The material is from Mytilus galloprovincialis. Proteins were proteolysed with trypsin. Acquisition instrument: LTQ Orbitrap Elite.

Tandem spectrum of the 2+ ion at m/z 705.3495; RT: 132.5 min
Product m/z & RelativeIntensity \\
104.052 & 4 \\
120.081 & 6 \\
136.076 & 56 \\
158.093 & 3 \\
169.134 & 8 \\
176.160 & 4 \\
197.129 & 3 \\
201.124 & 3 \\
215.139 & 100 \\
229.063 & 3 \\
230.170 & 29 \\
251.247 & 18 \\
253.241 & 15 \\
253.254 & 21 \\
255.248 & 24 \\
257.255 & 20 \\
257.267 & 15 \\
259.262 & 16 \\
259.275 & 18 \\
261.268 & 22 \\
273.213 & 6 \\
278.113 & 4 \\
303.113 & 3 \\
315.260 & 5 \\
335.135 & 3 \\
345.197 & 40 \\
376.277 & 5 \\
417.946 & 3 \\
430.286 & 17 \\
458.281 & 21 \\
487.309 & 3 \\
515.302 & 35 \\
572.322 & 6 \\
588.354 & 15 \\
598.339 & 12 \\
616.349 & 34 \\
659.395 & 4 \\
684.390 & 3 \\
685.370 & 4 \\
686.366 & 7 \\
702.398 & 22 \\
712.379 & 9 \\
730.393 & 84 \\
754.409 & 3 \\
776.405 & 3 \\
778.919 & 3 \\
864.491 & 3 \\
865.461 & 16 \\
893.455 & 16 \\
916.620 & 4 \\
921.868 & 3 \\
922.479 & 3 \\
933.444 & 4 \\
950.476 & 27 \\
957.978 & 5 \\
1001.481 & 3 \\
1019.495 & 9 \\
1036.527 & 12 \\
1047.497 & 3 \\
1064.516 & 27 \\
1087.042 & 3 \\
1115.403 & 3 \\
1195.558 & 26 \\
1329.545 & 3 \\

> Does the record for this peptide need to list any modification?
Yes, it is modified: a TMT 6/10/11-plex tag on the N-terminus.

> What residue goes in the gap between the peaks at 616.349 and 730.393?
Gap 114.044: asparagine (N), residue mass 114.043.

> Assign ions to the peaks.
- y2 +PV, 215.139
- b1 +[+229.1629]-D, 345.197
- b2 +L, 458.281
- b3 +G, 515.302
- b4 +T, 616.349
- b5 +N, 730.393
- b6 +Y, 893.455
- b7 +G, 950.476
- b8 +N, 1064.516
- b9 +M, 1195.558
- y2-H2O, 197.129
- b4-H2O, 598.339
- b5-H2O, 712.379
- b7-NH3, 933.444
- b8-NH3, 1047.497
- a2, 430.286
- a3, 487.309
- a4, 588.354
- a5, 702.398
- a6, 865.461
- a7, 922.479
- a8, 1036.527
- internal NY, 278.113
- internal GNM, 303.113
- internal NYG, 335.135
- Imm-M, 104.052
- Imm-Y, 136.076
- tag ion, 230.170

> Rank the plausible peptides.
[+229.1629]-DLGTNYGNMPV
Posterior probability: 0.99

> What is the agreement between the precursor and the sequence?
m/z calculated: 705.3503. Resulting error: -1.1 ppm.

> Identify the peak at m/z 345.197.
mz=345.197; ion=b1; description=the first residue (D), charge 1+